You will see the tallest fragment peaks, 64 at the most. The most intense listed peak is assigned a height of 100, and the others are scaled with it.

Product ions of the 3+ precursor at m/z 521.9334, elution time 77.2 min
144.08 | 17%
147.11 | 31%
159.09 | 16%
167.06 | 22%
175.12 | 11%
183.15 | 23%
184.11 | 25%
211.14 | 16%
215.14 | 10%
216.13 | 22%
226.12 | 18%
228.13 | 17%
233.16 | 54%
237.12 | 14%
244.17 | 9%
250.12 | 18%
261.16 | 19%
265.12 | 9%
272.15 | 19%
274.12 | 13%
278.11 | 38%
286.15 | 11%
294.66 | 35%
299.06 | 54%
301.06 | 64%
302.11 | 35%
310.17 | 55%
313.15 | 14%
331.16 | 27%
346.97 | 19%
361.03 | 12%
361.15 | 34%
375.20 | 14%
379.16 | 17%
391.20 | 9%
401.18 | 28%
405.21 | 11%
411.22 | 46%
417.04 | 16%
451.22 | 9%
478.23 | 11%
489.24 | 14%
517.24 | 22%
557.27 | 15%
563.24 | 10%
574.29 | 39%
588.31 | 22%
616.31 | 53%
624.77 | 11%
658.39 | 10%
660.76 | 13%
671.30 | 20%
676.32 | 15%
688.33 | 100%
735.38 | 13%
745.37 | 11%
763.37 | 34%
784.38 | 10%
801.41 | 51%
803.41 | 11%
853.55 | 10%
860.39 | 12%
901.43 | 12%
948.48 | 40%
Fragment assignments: y1+ at 147.11, y2+ at 310.17, y3+ at 411.22, y4+ at 574.29, y5+ at 688.33, y6+ at 801.41, y7+ at 948.48, b2+ at 216.13, b3+ at 331.16, b4+ at 517.24, b5+ at 616.31, b6+ at 763.37, y5-NH3+ at 671.30, b3-H2O+ at 313.15, b4-H2O++ at 250.12, b6-H2O+ at 745.37, a4+ at 489.24, a5+ at 588.31, a6+ at 735.38, int(IN) at 228.13, int(FI-CO) at 233.16, int(YT-CO) at 237.12, int(FI) at 261.16, int(YT) at 265.12, int(DW-CO) at 274.12, int(NY) at 278.11, int(DW) at 302.11, int(NYT-H2O) at 361.15, int(FIN) at 375.20, int(NYT) at 379.16, int(INY) at 391.20, int(DWV) at 401.18, imm. W at 159.09
Putative peptide: SKDWVFINYTYK - 0.50 or SKDWVFLNYTYK - 0.50
I/L variants: identical fragment masses.

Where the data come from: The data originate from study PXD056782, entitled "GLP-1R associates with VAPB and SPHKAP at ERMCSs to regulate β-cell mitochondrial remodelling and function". Taxonomy: Rattus norvegicus. Conditions of this sample: material: beta cell line (insulinoma cells); extract: anti-FLAG co-immunoprecipitate, on-bead tryptic digest. Digestion: trypsin. Run on Q Exactive, fragmented with HCD.